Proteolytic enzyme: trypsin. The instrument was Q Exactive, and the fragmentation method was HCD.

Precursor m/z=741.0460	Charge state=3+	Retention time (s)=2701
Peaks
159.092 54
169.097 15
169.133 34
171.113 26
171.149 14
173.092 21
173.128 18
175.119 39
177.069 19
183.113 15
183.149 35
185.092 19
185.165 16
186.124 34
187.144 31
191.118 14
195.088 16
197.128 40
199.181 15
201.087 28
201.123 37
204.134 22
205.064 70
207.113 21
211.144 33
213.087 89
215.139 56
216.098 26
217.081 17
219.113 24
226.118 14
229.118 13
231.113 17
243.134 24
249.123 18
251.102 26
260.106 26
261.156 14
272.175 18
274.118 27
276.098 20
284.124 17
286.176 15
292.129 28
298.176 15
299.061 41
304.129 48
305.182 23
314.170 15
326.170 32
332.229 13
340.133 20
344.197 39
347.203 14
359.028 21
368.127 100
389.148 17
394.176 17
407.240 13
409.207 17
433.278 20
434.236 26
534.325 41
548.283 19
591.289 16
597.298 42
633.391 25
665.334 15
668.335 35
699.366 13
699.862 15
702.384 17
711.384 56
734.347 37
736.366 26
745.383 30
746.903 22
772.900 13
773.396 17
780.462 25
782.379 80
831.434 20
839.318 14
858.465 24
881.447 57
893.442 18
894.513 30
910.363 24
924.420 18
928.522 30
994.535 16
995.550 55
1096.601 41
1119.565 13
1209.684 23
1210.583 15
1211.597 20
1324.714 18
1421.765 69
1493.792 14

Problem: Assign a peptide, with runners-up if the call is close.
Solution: M(ox)GYFTLAPDLTTNFVTTGKK
Certainty: very strong, 98%

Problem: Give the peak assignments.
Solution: 177.07 [a2]; 205.06 [b2]; 284.12 [internal APD]; 286.18 [internal TLA]; 304.13 [b3-CH4SO]; 326.17 [internal PDL]; 332.23 [y3]; 340.13 [a3]; 368.13 [b3]; 433.28 [y4]; 534.33 [y5]; 633.39 [y6]; 665.33 [b6-CH4SO]; 702.38 [y13-H2O^2]; 711.38 [y13^2]; 736.37 [b7-CH4SO]; 746.90 [y14^2]; 780.46 [y7]; 894.51 [y8]; 995.55 [y9]; 1096.60 [y10]; 1209.68 [y11]; 1324.71 [y12]; 1421.77 [y13]
Probably mixed in: AELEAIAAAHSHITFVPVIEQGEGWTGK, charge 4, m/z 741.13; its peaks: 201.09 [b2]; 204.13 [y2]; 305.18 [y3]; 314.17 [b3]; 548.28 [y5]; 734.35 [y7]